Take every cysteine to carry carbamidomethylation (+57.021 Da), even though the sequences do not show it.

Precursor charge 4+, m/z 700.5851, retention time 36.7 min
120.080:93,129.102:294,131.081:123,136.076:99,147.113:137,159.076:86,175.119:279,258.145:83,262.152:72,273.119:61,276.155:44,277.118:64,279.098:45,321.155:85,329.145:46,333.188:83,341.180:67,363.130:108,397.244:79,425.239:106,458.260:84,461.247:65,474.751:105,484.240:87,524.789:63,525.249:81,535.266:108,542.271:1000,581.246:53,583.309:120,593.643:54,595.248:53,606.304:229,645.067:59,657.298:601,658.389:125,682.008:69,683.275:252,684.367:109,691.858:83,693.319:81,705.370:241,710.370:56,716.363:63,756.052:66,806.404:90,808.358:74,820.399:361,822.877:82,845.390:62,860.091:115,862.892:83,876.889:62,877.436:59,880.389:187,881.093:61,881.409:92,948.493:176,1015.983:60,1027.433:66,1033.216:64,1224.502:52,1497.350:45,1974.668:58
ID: SANM[Oxidation]DHWQQRFPTHVKDVATVCR
How sure: confident, 99%
Modified residues: oxidation on M4; Elemental formula: C119H183N39O36S2; Theoretical neutral mass: 2798.3129 Da; Precursor mass error: -0.6 ppm; Bond coverage: 11 of 22; Protein's organism: Homo sapiens
Interpreted peaks: 175.119 -> y1, 535.266 -> y4, 606.304 -> y5, 705.370 -> y6, 820.399 -> y7, 948.493 -> y8, 474.751 -> y8(2+), 691.858 -> y12(2+), 881.093 -> y21(3+), 159.076 -> b2, 273.119 -> b3, 808.358 -> b13(2+), 876.889 -> b14(2+), 131.081 -> a2, 120.080 -> imm F

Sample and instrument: Organism(s): Homo sapiens. Sample conditions: clinical group: histologically normal; time: fetal; material: ovary; extract: basic reversed-phase peptide fractionation; method: basic reversed-phase fractionation, LTQ Orbitrap Elite; fraction: 20. For digestion, trypsin was used. Fragmentation was carried out by HCD.